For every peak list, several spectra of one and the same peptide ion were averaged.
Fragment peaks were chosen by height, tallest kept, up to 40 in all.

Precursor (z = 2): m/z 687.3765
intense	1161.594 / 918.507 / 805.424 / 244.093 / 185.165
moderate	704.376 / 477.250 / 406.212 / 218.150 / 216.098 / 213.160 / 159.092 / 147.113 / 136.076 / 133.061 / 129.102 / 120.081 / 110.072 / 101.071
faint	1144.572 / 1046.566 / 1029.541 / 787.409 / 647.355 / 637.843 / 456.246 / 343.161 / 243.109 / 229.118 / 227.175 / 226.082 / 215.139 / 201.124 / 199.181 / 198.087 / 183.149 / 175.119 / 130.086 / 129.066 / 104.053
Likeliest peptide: VIN[Deamidated]QLTGGLAGMAK (confidence 0.99)
Theoretical neutral mass: 1372.7384 Da; Explained intensity: 85%; Protein match: Dihydrolipoyl dehydrogenase (lpdA, P0A9P0); Protein's organism: Escherichia coli; Residues the ladder does not order: G8-L9, G11-M12
Fragment annotation: a2 185.17 | y9 805.42 | y12 1161.59 | internal N[Deamidated]Q 244.09 | y10 918.51 | y8 704.38 | b2 213.16 | Q immonium 101.07 | y4 406.21 | y1-H2O 129.10 | y5 477.25 | y1 147.11 | internal TGG 216.10 | y2 218.15 | b4 456.25 | internal AG 129.07 | y7 647.36 | M immonium 104.05 | y9-H2O 787.41 | y1-NH3 130.09 | y2-NH3 201.12 | internal IN[Deamidated] 229.12 | y11 1046.57 | internal TGG-H2O 198.09 | y12-NH3 1144.57 | y13(2+) 637.84 | internal LT 215.14 | y11-NH3 1029.54

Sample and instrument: The biological source of the sample is Escherichia coli. Acquired with HCD fragmentation.